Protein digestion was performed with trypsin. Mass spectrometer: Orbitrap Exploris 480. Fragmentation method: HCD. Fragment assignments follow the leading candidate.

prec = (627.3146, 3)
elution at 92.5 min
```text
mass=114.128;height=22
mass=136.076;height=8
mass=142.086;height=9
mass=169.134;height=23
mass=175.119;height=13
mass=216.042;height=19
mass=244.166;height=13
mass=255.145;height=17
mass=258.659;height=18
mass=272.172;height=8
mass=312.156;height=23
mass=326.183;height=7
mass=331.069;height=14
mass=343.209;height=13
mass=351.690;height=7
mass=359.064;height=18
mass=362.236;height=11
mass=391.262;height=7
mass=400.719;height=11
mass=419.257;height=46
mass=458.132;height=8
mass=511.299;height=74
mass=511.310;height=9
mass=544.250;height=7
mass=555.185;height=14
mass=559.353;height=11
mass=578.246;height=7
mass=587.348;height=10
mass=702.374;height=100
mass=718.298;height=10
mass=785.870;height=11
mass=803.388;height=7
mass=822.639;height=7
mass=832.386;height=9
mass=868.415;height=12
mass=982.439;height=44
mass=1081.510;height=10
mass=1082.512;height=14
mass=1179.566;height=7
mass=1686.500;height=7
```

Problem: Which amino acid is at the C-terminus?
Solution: Arginine, symbol R.

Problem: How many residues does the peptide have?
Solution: It contains 15 residues.

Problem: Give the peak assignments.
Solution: 136.076 [Imm-Y], 175.119 [y1], 216.042 [Imm-Y(ph)], 255.145 [y2-NH3], 272.172 [y2], 312.156 [DPV internal], 326.183 [y3-NH3], 331.069 [DY[Phospho]-CO internal], 343.209 [y3], 359.064 [DY[Phospho] internal], 362.236 [b1], 391.262 [a2], 419.257 [b2], 458.132 [VDY[Phospho] internal], 511.299 [y5], 555.185 [PVDY[Phospho] internal], 559.353 [a4], 587.348 [b4], 702.374 [b5], 982.439 [y8], 1081.510 [y9]

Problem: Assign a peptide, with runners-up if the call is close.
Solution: [TMTpro]-GGPADPVDY[Phospho]LPAAPR
P(correct): 99%

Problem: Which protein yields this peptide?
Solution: Partitioning defective 3 homolog B (PARD3B, Q8TEW8), residues 1088 to 1102.

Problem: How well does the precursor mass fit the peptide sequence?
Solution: The m/z should be 627.3140 in theory, so the error is +1.0 ppm.

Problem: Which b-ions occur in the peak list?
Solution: b1, b2, b4 and b5.

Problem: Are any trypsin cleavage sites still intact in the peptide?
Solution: Missed cleavages: none.